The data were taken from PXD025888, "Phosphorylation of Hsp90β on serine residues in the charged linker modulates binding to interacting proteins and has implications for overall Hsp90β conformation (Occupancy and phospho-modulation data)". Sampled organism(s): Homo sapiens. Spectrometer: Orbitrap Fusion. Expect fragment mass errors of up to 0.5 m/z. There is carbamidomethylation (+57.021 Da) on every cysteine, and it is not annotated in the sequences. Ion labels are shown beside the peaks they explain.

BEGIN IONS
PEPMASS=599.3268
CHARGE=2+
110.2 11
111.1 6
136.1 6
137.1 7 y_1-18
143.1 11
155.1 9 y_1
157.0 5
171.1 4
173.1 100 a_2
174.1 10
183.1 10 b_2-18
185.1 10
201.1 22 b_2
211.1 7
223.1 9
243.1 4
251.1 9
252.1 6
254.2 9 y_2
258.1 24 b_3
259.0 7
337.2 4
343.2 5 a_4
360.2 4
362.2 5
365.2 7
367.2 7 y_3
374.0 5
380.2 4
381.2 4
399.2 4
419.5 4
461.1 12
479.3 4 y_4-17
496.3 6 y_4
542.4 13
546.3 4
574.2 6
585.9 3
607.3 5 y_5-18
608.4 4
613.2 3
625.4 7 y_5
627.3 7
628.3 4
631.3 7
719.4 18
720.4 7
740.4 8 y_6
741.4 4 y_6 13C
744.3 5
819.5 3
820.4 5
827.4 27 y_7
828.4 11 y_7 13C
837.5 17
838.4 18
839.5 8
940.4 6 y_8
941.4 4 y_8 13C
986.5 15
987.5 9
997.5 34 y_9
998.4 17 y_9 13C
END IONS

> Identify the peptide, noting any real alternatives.
SLGLSDEEIVK[+8.0142]
P(correct): 0.99
Runners-up: n/a